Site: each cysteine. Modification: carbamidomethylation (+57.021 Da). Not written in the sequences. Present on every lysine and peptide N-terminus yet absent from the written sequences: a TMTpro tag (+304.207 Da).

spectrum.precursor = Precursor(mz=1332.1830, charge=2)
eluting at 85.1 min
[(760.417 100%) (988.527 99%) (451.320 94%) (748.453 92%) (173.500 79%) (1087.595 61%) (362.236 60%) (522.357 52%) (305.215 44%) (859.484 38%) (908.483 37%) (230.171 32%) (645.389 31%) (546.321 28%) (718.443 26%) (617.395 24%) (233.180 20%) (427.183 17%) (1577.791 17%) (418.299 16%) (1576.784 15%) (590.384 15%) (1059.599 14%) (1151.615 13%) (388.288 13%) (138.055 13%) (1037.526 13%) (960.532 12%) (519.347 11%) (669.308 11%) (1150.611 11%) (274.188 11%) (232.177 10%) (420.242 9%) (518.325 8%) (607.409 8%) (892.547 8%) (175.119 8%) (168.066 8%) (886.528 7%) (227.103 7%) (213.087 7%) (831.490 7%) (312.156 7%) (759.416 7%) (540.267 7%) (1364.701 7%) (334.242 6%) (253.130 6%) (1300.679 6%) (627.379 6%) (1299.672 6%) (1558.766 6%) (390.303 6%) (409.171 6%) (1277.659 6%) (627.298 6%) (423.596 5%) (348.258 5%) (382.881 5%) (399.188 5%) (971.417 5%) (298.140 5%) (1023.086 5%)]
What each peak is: 451.320 [y1], 522.357 [y2], 748.453 [y4], 908.483 [y5], 1037.526 [y6], 1150.611 [y7], 1364.701 [y9], 1576.784 [y11], 362.236 [b1], 546.321 [b3], 645.389 [b4], 760.417 [b5], 859.484 [b6], 988.527 [b7], 1087.595 [b8], 1299.672 [b10], 1558.766 [y11-H2O], 627.379 [b4-H2O], 334.242 [a1], 518.325 [a3], 617.395 [a4], 831.490 [a6], 960.532 [a7], 1059.599 [a8], 213.087 [internal-PD], 227.103 [internal-PE], 298.140 [internal-PEA], 312.156 [internal-VPD], 399.188 [internal-PSVD], 427.183 [internal-PDVD], 540.267 [internal-PDVDL], 627.298 [internal-PSVDVE], 669.308 [internal-PDVDLE], 305.215 [intact tag], 1151.615 [y7 iso1], 1300.679 [b10 iso1], 1577.791 [y11 iso1]
Peptide matches:
1. GPSVDVEVPDVDLECPEAK (good, 90%)
Elemental formula: C103[13C]14H189N23[15N]4O40S
Calculated monoisotopic mass: 2662.3657 Da
Mass error: -5.3 ppm
Bonds covered: 14 of 18
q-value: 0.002
Protein match: AHNAK nucleoprotein (Ahnak, A0ABK0LFP9)
Species: Rattus norvegicus
Order not shown by the fragments: P2-S3, P9-D10, V11-D12, P16-E17

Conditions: The material is from Rattus norvegicus. The sample: material: whole brain. Digestion of the proteins employed trypsin. MS/MS on Orbitrap Fusion, fragmentation by HCD.